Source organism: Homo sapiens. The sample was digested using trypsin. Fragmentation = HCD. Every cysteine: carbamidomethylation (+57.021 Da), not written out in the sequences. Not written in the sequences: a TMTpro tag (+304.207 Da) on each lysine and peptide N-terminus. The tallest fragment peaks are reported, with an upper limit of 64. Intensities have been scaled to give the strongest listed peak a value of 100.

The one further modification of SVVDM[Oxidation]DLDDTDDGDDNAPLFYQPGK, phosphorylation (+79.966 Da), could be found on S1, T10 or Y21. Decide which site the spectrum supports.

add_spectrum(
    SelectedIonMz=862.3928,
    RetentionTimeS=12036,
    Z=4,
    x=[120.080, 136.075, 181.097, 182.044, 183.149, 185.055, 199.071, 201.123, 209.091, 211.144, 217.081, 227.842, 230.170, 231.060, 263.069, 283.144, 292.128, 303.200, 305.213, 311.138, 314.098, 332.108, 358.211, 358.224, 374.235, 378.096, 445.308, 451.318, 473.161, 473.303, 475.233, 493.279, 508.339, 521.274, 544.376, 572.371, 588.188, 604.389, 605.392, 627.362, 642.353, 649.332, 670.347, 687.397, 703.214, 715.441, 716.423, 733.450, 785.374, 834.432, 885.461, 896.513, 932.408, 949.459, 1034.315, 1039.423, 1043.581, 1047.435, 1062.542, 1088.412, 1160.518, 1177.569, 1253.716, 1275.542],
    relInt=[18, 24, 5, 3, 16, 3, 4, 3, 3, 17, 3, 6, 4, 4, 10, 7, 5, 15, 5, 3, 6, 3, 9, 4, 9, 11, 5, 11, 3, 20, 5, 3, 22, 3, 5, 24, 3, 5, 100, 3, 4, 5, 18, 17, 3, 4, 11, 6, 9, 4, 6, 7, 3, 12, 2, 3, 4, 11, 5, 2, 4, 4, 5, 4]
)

So it is S1: S[Phospho]VVDM[Oxidation]DLDDTDDGDDNAPLFYQPGK. The assignment to S1 agrees with b3 at 670.347, b4 at 785.374 and b6 at 1047.435, while the assignment to T10 does not. S1 accounts for b3 at 670.347, b4 at 785.374 and b6 at 1047.435, which Y21 cannot do.

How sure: 0.99
Assigned peaks: 605.392 y3; 136.075 Imm-Y; 572.371 b3-H3PO4; 508.339 y2; 473.303 b2-H3PO4; 120.080 Imm-F; 670.347 b3; 687.397 b4-H3PO4; 211.144 int PL; 183.149 int PL-CO; 303.200 y3 2+; 949.459 b6-H3PO4; 378.096 int DM[Oxidation]D; 451.318 y1; 716.423 y4-NH3; 1047.435 b6; 263.069 int DM[Oxidation]; 358.211 int PLF; 785.374 b4; 283.144 int FY-CO; 896.513 y5; 733.450 y4; 314.098 int DDT-H2O; 1062.542 b7-H3PO4; 1253.716 y8; 649.332 int PLFYQ; 305.213 whole tag; 292.128 int YQ; 1160.518 b7; 642.353 a3; 1177.569 b8-H3PO4; 834.432 b5-H3PO4; 199.071 int DT-H2O; 715.441 y4-H2O; 1043.581 y6; 231.060 int DD; 1275.542 b8; 217.081 int DT; 932.408 b5; 332.108 int DDT; 627.362 y8 2+; 311.138 int FY; 521.274 int PLFY